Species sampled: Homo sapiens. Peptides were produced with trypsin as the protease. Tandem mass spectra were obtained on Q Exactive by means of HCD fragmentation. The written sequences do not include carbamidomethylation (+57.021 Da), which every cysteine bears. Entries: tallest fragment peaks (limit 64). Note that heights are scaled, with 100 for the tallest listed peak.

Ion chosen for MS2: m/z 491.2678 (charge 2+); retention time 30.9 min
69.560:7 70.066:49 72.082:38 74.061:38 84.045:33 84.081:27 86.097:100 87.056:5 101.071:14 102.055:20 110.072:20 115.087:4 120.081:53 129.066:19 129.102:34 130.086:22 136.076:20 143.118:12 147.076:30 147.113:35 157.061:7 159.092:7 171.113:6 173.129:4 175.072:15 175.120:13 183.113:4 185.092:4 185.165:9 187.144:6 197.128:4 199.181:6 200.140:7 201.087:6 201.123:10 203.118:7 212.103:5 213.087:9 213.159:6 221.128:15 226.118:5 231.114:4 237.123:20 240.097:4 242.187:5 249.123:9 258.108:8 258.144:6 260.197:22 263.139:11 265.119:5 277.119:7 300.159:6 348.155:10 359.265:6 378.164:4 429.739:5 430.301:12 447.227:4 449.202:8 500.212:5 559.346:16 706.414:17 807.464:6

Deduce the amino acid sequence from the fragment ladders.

From precursor m/z 491.2678 and charge 2+, the neutral mass comes to 980.521 Da.

Take water plus a proton (19.018) as the start and read the y series from the C-terminus:
y1 147.113: +128.095 = K
y2 260.197: +113.084 = L/I
y3 359.265: +99.068 = V
y4 430.301: +71.036 = A
y5 559.346: +129.045 = E
y6 706.414: +147.068 = F
y7 807.464: +101.050 = T
Last y ion to whole peptide (MH+): 174.06 = maybe S + S

Reading, N- to C-terminus: {174.06}TFEAVLK (unresolved stretches are given as masses). I and L are not distinguished.

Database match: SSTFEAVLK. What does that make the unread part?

The gap of 174.06 is SS, calculated 174.064.
Whole peptide: calculated 980.518 Da, measured 980.521.

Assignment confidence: 0.99
Interpreted peaks: 72.082 [Imm-V], 74.061 [Imm-T], 84.045 [Imm-E-H2O], 84.081 [Imm-K-NH3], 86.097 [Imm-L/I], 102.055 [Imm-E], 120.081 [Imm-F], 129.102 [y1-H2O], 130.086 [y1-NH3], 143.118 [int AV-CO], 147.076 [a2], 147.113 [y1], 157.061 [b2-H2O], 171.113 [int AV], 175.072 [b2], 185.165 [int VL-CO], 201.087 [int EA], 213.159 [int VL], 221.128 [int TF-CO], 231.114 [int TF-H2O], 242.187 [y2-H2O], 249.123 [int TF], 258.108 [b3-H2O], 260.197 [y2], 277.119 [int FE], 348.155 [int FEA], 359.265 [y3], 378.164 [int TFE], 430.301 [y4], 447.227 [int FEAV], 449.202 [int TFEA], 559.346 [y5], 706.414 [y6], 807.464 [y7]